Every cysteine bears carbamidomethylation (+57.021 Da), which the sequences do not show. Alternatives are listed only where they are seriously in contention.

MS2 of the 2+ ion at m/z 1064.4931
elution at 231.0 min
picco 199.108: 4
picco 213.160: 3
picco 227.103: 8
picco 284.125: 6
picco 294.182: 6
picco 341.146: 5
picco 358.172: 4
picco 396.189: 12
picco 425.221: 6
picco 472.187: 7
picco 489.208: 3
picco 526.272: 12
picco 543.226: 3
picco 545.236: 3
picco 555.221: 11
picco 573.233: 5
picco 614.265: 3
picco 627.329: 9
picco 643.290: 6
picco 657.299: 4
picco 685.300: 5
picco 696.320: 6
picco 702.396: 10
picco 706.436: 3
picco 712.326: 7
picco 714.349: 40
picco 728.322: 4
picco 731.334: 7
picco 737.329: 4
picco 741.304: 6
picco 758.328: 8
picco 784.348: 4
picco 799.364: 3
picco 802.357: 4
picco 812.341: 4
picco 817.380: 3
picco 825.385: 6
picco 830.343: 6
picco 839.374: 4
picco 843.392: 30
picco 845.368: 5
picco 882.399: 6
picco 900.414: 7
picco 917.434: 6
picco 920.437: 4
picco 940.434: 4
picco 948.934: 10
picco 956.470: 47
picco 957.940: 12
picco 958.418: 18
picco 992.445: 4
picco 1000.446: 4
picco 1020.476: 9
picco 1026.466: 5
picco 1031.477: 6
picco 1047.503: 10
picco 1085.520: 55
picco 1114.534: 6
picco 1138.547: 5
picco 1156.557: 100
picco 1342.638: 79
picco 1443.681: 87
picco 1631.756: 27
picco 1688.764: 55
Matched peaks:
y2: 294.182
y3: 425.221
y4: 526.272
y5: 627.329
y6: 714.349
y7: 843.392
y8: 956.470
y9: 1085.520
y10: 1156.557
y11: 1342.638
y12: 1443.681
y14: 1631.756
y15: 1688.764
y17++: 957.940
b8: 685.300
y7-H2O: 825.385
y10-H2O: 1138.547
y16-H2O++: 900.414
y17-H2O++: 948.934
y19-NH3++: 1020.476
a8: 657.299
PE-CO internal: 199.108
PE internal: 227.103
PEG internal: 284.125
PEGG internal: 341.146
PEGGM internal: 472.187
PEGGMT internal: 573.233
ID: AAAPEGGMTWAELESTTMFK
Probability correct: 0.99
PTMs: none
Elemental formula: C93H142N22O31S2
Calculated mass: 2126.9653 Da
Precursor error: +3.0 ppm
Matched intensity: 76%
Cleavages seen: 14 of 19
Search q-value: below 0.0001
Protein: Peroxiredoxin family protein/glutaredoxin,putative (BN1205_033835, A0A125YPC3)
Position in protein: 130-149
Organism: Toxoplasma gondii
Precursor neutral mass: 2126.972 Da

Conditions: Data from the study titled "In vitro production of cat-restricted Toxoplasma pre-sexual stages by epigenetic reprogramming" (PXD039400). The study's record names Homo sapiens and Toxoplasma gondii RH. Sample details: strain: RH AP2XII-1 mAID / AP2XI-2 mAID; material: infected human foreskin fibroblast cells; genotype: AP2XII-1 and AP2XI-2 conditional double knockdown (auxin-inducible degron); treatment: indole-3-acetic acid (AP2 depletion); time: 48 h; medium: DMEM with 10% fetal bovine serum. The digestion used trypsin. Measurements were performed with Q Exactive HF as the instrument.